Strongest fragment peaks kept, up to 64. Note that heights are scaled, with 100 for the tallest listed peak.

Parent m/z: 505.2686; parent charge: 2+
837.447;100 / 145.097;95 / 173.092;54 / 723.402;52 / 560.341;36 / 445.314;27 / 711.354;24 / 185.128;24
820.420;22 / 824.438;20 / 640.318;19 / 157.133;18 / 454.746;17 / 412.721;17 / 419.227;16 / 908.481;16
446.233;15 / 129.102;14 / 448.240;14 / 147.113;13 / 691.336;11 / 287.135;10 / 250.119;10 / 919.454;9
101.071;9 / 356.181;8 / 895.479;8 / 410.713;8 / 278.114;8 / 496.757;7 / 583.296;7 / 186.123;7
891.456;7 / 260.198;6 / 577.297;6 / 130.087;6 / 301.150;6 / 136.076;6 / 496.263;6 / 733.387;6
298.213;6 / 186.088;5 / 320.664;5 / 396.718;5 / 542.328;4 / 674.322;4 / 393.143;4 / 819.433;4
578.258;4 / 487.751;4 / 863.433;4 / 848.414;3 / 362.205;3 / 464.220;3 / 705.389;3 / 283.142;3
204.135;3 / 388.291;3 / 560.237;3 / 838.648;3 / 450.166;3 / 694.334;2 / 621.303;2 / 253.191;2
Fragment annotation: y1 (147.113); y2 (260.198); y3 (388.291); y4 (445.314); y5 (560.341); y6 (723.402); y6++ (362.205); y7 (837.447); y7++ (419.227); y8 (908.481); y8++ (454.746); b2 (173.092); b3 (287.135); b8 (863.433); y1-H2O (129.102); y1-NH3 (130.087); y5-H2O (542.328); y6-H2O (705.389); y7-H2O (819.433); y7-NH3 (820.420); y7-NH3++ (410.713); y8-NH3 (891.456); y8-NH3++ (446.233); a2 (145.097); precursor-H2O++ (496.263); precursor-NH3++ (496.757); int(AN) (186.088); int(GK) (186.123); int(NY-CO) (250.119); int(NY) (278.114); int(DGK) (301.150); int(NYD) (393.143); imm. Y (136.076)
Ranking:
1. TANYDGKLK	99%
Mods: none
Elemental formula: C44H72N12O15
Species: Akkermansia muciniphila
Measured neutral mass: 1008.523 Da

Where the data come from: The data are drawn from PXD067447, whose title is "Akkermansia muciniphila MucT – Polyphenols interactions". Sampled organism(s): Akkermansia muciniphila ATCC BAA-835. Recorded for this sample: strain: MucT (ATCC BAA-835); material: cells; medium: basal medium; treatment: vehicle control; time: 21 h. The proteins had been digested by trypsin. Precursors were fragmented using HCD; instrument: Orbitrap Exploris 480.